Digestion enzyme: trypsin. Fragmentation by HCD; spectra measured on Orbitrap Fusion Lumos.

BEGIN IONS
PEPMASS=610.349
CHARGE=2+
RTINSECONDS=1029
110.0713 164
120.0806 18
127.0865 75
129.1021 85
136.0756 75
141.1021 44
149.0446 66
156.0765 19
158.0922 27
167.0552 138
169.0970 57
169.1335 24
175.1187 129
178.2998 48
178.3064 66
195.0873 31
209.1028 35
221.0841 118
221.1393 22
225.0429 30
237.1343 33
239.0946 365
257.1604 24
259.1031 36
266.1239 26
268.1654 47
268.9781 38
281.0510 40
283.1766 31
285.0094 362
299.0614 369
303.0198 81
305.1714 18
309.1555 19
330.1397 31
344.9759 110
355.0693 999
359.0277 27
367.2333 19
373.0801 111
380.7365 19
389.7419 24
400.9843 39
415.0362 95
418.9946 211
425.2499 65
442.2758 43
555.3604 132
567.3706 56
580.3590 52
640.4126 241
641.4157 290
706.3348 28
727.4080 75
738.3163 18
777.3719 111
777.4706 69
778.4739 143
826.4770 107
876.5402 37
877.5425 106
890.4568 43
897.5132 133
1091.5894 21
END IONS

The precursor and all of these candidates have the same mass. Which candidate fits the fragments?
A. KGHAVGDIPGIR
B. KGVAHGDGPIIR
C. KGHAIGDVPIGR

Candidate A, KGHAVGDIPGIR. Count of matched b and y ions: 7 for A, 4 for B and 5 for C.

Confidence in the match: confident
Peak annotations:
y1 175.1187
y4 442.2758
y5 555.3604
y7 727.4080
y8 826.4770
y9 897.5132
y11 1091.5894
y1-NH3 158.0922
y4-NH3 425.2499
b2-NH3 169.0970
b3-H2O 305.1714
immonium H 110.0713